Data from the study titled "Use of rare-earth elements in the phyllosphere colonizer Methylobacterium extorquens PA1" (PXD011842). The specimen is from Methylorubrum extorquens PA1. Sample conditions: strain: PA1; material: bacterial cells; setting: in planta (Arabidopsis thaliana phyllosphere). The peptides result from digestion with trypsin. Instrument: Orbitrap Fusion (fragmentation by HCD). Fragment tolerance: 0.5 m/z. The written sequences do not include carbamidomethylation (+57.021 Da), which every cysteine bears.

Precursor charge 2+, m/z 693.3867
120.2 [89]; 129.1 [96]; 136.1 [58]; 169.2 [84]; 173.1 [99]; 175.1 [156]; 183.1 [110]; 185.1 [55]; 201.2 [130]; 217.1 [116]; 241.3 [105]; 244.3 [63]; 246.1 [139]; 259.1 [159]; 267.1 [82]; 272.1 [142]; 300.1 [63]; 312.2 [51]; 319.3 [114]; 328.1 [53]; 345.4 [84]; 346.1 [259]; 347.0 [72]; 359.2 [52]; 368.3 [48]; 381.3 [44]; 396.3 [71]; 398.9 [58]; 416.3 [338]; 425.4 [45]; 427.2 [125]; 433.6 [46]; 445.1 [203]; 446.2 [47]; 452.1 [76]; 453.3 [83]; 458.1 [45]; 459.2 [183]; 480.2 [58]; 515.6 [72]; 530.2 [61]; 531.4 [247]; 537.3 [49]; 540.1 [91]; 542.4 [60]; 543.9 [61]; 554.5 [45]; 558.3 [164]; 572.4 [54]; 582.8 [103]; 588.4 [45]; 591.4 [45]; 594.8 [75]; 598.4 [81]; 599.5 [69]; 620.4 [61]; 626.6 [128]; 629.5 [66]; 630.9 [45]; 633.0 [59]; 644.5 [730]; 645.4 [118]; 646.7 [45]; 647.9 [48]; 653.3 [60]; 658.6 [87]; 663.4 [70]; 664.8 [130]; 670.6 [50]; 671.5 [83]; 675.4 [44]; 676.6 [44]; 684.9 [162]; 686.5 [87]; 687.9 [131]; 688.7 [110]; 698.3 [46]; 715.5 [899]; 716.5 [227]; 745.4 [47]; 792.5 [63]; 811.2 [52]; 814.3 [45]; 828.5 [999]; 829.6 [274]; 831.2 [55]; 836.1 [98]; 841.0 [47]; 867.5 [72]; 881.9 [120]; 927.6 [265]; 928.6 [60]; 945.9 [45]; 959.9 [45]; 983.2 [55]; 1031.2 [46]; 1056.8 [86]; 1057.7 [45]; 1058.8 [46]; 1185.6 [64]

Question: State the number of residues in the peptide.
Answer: 13 residues long.

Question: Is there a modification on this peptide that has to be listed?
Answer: No modification to report.

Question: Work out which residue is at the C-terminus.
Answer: The residue is arginine (R).

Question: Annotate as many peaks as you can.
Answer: 173.1 -> a2, 175.1 -> y1, 183.1 -> b2-H2O, 201.2 -> b2, 246.1 -> y2, 312.2 -> b3-H2O, 345.4 -> y3, 416.3 -> y4, 459.2 -> b4, 530.2 -> a5, 531.4 -> y5, 540.1 -> b5-H2O, 558.3 -> b5, 644.5 -> y6, 645.4 -> y6+i, 671.5 -> b6, 715.5 -> y7, 716.5 -> y7+i, 828.5 -> y8, 829.6 -> y8+i, 927.6 -> y9, 928.6 -> y9+i, 1056.8 -> y10, 1057.7 -> y10+i, 1185.6 -> y11

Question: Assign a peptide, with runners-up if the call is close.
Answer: ISEEVLALDAVAR, 99%

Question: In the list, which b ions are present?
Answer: b2, b4, b5 and b6.

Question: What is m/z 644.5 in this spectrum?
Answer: m/z 644.5: y6, the last 6 residues (LDAVAR), charge 1+.

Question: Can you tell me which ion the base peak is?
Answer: The identity of the m/z 828.5 peak is y8: the last 8 residues (LALDAVAR), charge 1+.